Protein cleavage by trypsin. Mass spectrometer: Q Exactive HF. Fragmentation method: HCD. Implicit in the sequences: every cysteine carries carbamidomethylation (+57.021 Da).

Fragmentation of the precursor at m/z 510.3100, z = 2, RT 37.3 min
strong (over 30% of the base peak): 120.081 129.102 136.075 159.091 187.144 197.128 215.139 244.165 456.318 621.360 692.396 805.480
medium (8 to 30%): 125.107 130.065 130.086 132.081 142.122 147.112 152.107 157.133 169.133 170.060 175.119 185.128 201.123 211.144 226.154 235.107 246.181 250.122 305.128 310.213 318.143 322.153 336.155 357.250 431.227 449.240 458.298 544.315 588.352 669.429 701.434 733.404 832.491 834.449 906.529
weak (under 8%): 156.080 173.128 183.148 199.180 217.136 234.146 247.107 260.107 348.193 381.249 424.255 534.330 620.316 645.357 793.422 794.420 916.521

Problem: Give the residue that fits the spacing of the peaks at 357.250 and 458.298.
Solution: They sit 101.048 apart, and that matches threonine (T) (residue mass 101.048).

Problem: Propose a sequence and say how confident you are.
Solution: LTLAYTLPK
Certainty: 0.99
Competing matches: none close

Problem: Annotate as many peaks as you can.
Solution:
- y1-H2O, 129.102
- y1-NH3, 130.086
- immonium Y, 136.075
- y1, 147.112
- internal LA-CO, 157.133
- internal LP-CO, 183.148
- internal LA, 185.128
- a2, 187.144
- b2-H2O, 197.128
- internal LP, 211.144
- b2, 215.139
- y2-H2O, 226.154
- internal AY, 235.107
- y2, 244.165
- b3-H2O, 310.213
- internal AYT-H2O, 318.143
- internal AYT, 336.155
- internal LAY, 348.193
- y3, 357.250
- b4-H2O, 381.249
- internal TLAY, 449.240
- y4, 458.298
- b5-H2O, 544.315
- y5, 621.360
- b6-H2O, 645.357
- y6, 692.396
- y7, 805.480
- y8, 906.529

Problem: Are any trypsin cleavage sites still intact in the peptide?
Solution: No missed cleavages.